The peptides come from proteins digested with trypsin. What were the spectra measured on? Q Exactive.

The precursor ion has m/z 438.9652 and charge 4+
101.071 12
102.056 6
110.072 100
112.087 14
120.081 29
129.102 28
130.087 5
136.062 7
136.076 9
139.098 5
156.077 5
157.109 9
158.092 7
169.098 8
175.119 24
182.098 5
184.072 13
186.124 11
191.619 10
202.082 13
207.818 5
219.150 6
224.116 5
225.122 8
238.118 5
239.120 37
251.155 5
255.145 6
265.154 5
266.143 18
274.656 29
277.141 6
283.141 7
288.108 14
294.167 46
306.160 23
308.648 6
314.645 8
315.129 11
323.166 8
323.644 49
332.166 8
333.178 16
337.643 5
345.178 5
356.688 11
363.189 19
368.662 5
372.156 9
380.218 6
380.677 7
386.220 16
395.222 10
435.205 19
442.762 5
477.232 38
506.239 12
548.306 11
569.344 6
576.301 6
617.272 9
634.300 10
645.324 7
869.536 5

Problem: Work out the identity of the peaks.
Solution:
  175.119 y1
  306.160 y2
  435.205 y3
  506.239 y4
  634.300 y5
  157.109 b2++
  158.092 y1-NH3
  617.272 y5-NH3
  308.648 y5-H2O++
  191.619 b3-H3PO4++
  265.154 b4-H3PO4++
  386.220 b6-H3PO4++
  442.762 b7-H3PO4++
  101.071 Q immonium
  102.056 E immonium
  110.072 H immonium
  112.087 R-NH3 immonium
  120.081 F immonium

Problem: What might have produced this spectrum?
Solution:
  RRS(+79.97)FIELHQAEMR (0.99)

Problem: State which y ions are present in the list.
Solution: y1, y2, y3, y4 and y5.

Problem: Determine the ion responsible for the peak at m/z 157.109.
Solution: What appears at m/z 157.109 is b2++, namely the first 2 residues (RR), charge 2+.

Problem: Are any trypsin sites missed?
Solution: The sequence shows 2: after R1 and R2.

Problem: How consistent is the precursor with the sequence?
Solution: The error is +1.5 ppm, given a calculated m/z of 438.9645.